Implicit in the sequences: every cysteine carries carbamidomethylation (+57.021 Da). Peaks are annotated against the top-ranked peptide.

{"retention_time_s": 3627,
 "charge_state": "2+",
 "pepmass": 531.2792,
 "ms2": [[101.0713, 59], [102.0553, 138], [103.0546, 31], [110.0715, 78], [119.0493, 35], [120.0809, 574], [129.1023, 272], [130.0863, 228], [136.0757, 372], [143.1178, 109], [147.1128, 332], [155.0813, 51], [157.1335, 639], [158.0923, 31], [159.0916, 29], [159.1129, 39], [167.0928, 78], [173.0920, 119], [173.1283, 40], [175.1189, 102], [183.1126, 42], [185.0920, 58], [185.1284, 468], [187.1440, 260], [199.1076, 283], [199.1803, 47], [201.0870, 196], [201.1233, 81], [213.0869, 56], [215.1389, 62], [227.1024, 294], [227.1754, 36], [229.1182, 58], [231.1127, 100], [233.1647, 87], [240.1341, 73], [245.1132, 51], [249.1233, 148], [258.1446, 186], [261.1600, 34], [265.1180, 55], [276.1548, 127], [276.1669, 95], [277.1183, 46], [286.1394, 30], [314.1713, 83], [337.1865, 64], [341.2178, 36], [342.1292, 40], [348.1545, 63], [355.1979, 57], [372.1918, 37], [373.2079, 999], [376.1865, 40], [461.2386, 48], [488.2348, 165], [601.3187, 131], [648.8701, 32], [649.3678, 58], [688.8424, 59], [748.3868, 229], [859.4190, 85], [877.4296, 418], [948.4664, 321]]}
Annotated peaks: 373.21 -> y3, 157.13 -> a2, 120.08 -> Imm-F, 185.13 -> b2, 877.43 -> y7, 147.11 -> y1, 948.47 -> y8, 227.10 -> internal PE, 199.11 -> internal PE-CO, 129.10 -> y1-H2O, 748.39 -> y6, 130.09 -> y1-NH3, 201.09 -> internal AE, 258.14 -> y2-H2O, 488.23 -> y4, 249.12 -> internal EF-CO, 102.06 -> Imm-E, 601.32 -> y5, 276.15 -> y2, 173.09 -> internal AE-CO, 233.16 -> internal FL-CO, 859.42 -> y7-H2O, 314.17 -> b3, 201.12 -> internal LD-CO, 348.15 -> internal AEF, 229.12 -> internal LD, 185.09 -> internal DP-CO, 355.20 -> y3-H2O, 213.09 -> internal DP, 461.24 -> b4, 277.12 -> internal EF, 376.19 -> internal FLD, 342.13 -> internal DPE, 261.16 -> internal FL
Leading candidate: IAEFLDPEK
Certainty: 99%
Alternative assignments: -
Chemical formula: C49H76N10O16
Intensity explained: 76%
Bonds covered: 8 of 8
Protein match: RNA polymerase II subunit A C-terminal domain phosphatase (bma-fcp-1, A0A0H5SGE9)
Location: 218-226
Measured neutral mass: 1060.544 Da
Order not fixed by the main ion series: none

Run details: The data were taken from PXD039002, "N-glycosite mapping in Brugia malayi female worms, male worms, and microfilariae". Derived from Brugia malayi. Sample details: material: microfilariae; time: microfilariae; treatment: PNGase F deglycosylation in 18O water; extract: total tryptic peptides (no enrichment). Protease: trypsin. The measurements used Q Exactive as the mass spectrometer and HCD for fragmentation.